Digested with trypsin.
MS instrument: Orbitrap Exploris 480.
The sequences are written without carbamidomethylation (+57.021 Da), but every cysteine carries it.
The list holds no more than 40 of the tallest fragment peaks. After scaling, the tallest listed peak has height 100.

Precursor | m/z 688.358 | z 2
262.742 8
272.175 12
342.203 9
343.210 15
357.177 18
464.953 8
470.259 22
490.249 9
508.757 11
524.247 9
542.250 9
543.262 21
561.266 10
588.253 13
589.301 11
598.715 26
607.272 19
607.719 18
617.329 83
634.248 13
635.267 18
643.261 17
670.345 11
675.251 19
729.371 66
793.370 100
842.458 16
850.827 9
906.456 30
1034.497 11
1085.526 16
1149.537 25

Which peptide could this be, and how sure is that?
LLDQIGM(ox)VM(ox)APR
Estimated probability: 0.99

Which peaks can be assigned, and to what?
[(793.370, "y7"), (729.371, "y7-64"), (906.456, "y8"), (1149.537, "y10"), (470.259, "b4"), (357.177, "internal-LDQ"), (842.458, "y8-64"), (343.210, "y3"), (272.175, "y2"), (1034.497, "y9"), (342.203, "b3"), (490.249, "y4")]

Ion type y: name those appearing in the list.
y2, y3, y4, y7, y8, y9 and y10.

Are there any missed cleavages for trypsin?
Zero missed sites.

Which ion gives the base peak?
The peak at m/z 793.370 comes from y7, that is, the last 7 residues (GMVMAPR), charge 1+.